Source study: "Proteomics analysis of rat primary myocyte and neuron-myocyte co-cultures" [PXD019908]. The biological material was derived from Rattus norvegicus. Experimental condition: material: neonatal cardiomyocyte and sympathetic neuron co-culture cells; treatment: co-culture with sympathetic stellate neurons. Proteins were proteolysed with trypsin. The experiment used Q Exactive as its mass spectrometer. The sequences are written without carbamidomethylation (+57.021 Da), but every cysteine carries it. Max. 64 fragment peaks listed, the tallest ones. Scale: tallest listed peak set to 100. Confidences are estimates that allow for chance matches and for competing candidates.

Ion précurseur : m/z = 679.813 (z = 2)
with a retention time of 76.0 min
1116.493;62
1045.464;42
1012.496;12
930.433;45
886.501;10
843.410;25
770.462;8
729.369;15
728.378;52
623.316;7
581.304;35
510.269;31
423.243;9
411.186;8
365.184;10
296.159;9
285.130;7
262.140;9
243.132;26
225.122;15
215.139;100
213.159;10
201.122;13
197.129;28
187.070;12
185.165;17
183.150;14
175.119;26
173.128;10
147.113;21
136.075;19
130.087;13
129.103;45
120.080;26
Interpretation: ELADSDFASTFR (confidence 0.99)
Chemical formula: C59H87N15O22
Bonds covered: 9 of 11
Protein's organism: Rattus norvegicus
Neutral mass: 1357.611 Da
Peaks accounted for: y1 (175.12), y3 (423.24), y4 (510.27), y5 (581.30), y6 (728.38), y7 (843.41), y8 (930.43), y9 (1045.46), y10 (1116.49), b2 (243.13), b2-H2O (225.12), b3-H2O (296.16), b4-H2O (411.19), a2 (215.14), int(AD) (187.07), F immonium (120.08)